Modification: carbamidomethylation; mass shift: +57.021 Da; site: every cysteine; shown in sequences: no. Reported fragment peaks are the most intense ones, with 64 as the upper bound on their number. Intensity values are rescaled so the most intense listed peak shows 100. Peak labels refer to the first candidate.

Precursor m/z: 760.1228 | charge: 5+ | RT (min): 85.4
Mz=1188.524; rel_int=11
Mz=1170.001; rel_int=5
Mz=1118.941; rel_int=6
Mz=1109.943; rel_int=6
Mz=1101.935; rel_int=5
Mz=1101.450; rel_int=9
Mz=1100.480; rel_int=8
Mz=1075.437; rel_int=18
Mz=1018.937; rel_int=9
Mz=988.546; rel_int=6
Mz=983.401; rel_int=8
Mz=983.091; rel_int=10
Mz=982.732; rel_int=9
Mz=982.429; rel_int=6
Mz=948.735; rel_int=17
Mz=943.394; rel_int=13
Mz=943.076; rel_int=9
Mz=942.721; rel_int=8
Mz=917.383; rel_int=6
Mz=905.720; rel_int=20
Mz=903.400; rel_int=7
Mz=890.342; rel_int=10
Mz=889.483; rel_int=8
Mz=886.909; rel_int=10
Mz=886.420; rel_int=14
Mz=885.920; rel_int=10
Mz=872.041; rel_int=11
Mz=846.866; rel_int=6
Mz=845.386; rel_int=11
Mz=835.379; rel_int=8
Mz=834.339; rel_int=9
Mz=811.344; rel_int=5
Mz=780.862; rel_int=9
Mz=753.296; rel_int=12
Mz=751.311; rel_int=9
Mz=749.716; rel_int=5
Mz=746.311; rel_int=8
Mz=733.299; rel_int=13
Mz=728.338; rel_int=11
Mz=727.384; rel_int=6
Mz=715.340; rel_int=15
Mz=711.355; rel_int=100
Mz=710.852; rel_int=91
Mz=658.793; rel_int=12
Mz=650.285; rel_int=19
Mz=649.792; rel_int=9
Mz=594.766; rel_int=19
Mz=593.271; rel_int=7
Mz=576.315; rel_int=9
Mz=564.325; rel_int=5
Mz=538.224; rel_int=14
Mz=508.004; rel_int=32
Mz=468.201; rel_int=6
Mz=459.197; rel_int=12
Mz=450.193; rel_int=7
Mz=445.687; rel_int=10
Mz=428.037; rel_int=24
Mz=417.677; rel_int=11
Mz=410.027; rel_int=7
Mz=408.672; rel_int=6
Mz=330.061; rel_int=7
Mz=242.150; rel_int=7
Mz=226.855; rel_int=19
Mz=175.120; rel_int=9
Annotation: 905.720 = y23+++; 650.285 = y11-NH3++; 594.766 = y10++; 1075.437 = y9; 948.735 = y24+++; 715.340 = y12++; 538.224 = y9++; 733.299 = b7-H2O; 658.793 = y11++; 753.296 = y6; 872.041 = y22+++; 845.386 = y14++; 417.677 = b8-H2O++; 1188.524 = y10; 445.687 = y7++; 751.311 = b7; 1018.937 = y17++; 780.862 = y13++; 175.120 = y1; 649.792 = y11-H2O++; 834.339 = b8-H2O; 1100.480 = y18++; 746.311 = b20+++; 593.271 = y5; 468.201 = b9-H2O++; 982.429 = y25+++; 1118.941 = b20++; 1109.943 = b20-H2O++
Peptide: EQGHQGNTTETGGYHYSMEEMLQLGQHCSMAER [very high]
Calculated mass: 3795.5770 Da
Species: Escherichia coli
Precursor neutral mass: 3795.578 Da
Order not shown by the fragments: E1-N7, G12-H15, S17-E19, G25-Q26, S29-E32

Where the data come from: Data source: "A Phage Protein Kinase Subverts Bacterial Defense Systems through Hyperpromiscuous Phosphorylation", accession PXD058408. The sample under study is from Escherichia coli. Sample details: material: cells. Digestion: trypsin. The experiment used HCD for fragmentation.